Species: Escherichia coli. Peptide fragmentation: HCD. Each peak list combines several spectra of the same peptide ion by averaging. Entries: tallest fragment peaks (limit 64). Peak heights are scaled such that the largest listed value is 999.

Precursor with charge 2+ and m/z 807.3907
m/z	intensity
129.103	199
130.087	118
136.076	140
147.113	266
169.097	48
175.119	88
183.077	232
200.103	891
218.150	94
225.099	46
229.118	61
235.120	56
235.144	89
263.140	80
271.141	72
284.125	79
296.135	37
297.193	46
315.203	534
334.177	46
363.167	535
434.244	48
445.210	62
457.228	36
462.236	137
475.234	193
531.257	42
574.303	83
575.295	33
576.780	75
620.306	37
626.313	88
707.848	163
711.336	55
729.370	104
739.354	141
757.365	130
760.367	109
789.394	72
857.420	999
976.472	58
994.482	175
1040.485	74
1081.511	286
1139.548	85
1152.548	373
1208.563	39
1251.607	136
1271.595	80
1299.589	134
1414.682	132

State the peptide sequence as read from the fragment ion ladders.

A precursor at m/z 807.3907 with charge 2+ means a neutral mass of 1612.767 Da.

For the y series, read from the C-terminus and start from water plus a proton (19.018):
y1 147.113: +128.095 = K
y2 218.150: +71.037 = A
y3 315.203: +97.053 = P
y? 475.234: +160.031 = possibly C + G
y? 574.303: +99.069 = V
y? 760.367: +186.064 = possibly W, or A + D, or E + G
y? 857.420: +97.053 = P
y? 994.482: +137.062 = H
y? 1081.511: +87.029 = S
y? 1152.548: +71.037 = A
y? 1251.607: +99.059 = V
y? 1414.682: +163.075 = Y
From the final y ion to the whole peptide (MH+): 199.09 = possibly A + Q

b ladder from the N-terminus, baseline proton = 1.007:
b2 200.103: +199.096 = possibly A + Q
b3 363.167: +163.064 = Y
b4 462.236: +99.069 = V
b6 620.306: +158.070 = possibly A + S, or G + T
b7 757.365: +137.059 = H
b? 1040.485: +283.120 = possibly P + W
b? 1139.548: +99.063 = V
b? 1299.589: +160.041 = possibly C + G
Going from the last b ion to the whole peptide (MH+ minus water): 296.17 = a gap, not read here

Putting the steps together: <199.096>YVASHP<186.064>V<160.041>PAK. This is not a full sequence.

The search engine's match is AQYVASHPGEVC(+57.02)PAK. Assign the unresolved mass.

199.096 Da is AQ, whose residues add up to 199.096.
186.064 Da is GE, whose residues add up to 186.064.
160.041 Da is C(+57.02), whose residues add up to 160.031.
Calculated mass 1612.767 Da; observed 1612.767 Da.

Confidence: 0.99
Annotation:
mz,ion
129.10,y1-H2O
130.09,y1-NH3
136.08,immonium Y
147.11,y1
169.10,internal PA
183.08,b2-NH3
200.10,b2
218.15,y2
225.10,internal SH
229.12,internal EV
235.12,internal HP
235.14,internal YV-CO
263.14,internal YV
284.13,internal PGE
296.14,internal ASH
297.19,y3-H2O
315.20,y3
334.18,internal YVA
363.17,b3
434.24,a4
445.21,b4-NH3
457.23,y4-H2O
462.24,b4
475.23,y4
574.30,y5
576.78,y11²⁺
620.31,b6
626.31,y12²⁺
707.85,y13²⁺
729.37,a7
739.35,b7-H2O
757.37,b7
760.37,y7
857.42,y8
976.47,y9-H2O
994.48,y9
1040.49,b10
1081.51,y10
1139.55,b11
1152.55,y11
1251.61,y12
1271.60,a12
1299.59,b12
1414.68,y13